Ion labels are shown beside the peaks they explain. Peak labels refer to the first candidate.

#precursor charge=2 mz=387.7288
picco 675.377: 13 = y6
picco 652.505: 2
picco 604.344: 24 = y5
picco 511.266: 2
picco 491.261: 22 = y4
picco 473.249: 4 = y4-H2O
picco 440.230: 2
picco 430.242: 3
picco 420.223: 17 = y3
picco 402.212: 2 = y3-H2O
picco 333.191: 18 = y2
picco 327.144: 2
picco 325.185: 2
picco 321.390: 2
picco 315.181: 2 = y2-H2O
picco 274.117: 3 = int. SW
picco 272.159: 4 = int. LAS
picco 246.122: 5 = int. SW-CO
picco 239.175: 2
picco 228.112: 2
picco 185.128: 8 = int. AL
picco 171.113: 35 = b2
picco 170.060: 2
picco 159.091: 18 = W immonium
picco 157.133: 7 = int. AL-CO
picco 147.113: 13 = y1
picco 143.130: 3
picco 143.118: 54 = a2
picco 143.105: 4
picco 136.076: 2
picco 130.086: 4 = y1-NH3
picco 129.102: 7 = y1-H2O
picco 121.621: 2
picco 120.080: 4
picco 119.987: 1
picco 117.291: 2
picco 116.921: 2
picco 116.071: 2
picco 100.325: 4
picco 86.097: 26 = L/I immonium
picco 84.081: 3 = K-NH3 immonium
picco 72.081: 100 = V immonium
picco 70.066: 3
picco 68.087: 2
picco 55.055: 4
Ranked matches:
- VALASWK (0.99)
Precursor mass error: -0.7 ppm | Protein match: LTD domain-containing protein (ASPBRDRAFT_61553, A0A1L9V2F2) | Taxon: Aspergillus brasiliensis | Measured neutral mass: 773.443 Da | Residues whose order the peaks leave open: none

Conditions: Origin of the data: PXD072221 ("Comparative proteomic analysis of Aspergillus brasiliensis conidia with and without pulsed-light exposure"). The sample analysed here came from Aspergillus brasiliensis CBS 101740. Conditions of this sample: strain: CBS 101740; material: conidia; treatment: untreated control; dose: 0 J/cm2. Protein digestion was performed with trypsin. MS used: Q Exactive HF.